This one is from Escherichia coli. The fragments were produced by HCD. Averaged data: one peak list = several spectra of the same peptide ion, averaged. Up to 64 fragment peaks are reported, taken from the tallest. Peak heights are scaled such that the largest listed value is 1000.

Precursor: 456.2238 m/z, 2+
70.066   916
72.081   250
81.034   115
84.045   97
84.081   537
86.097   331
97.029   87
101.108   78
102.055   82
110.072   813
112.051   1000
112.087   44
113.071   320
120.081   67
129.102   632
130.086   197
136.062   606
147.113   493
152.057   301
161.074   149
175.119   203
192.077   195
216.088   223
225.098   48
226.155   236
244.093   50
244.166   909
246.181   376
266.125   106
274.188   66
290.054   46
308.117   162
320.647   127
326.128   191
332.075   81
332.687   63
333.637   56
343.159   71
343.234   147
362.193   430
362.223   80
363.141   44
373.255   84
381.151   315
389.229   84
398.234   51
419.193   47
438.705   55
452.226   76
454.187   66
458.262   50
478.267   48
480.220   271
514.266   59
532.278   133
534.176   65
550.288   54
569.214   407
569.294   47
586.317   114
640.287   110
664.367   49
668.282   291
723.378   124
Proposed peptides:
- GMHQDVPK [0.99]
Mods: none | Chemical formula: C38H62N12O12S | Theoretical neutral mass: 910.4331 Da | Matched intensity: 61% | Organism: Escherichia coli | Residues the ladder does not order: G1-M2
Fragment matches: 70.066: imm(P) | 72.081: imm(V) | 84.045: imm(Q-NH3) | 84.081: imm(K-NH3) | 101.108: imm(K) | 110.072: imm(H) | 129.102: y1-H2O | 130.086: y1-NH3 | 147.113: y1 | 161.074: a2 | 226.155: y2-H2O | 244.093: int QD | 244.166: y2 | 266.125: int HQ | 308.117: b3-H2O | 326.128: b3 | 343.159: int QDV | 343.234: y3 | 362.193: y6++ | 381.151: int HQD | 454.187: b4 | 458.262: y4 | 480.220: int HQDV | 569.214: b5 | 569.294: y5-NH3 | 586.317: y5 | 640.287: a6 | 668.282: b6 | 723.378: y6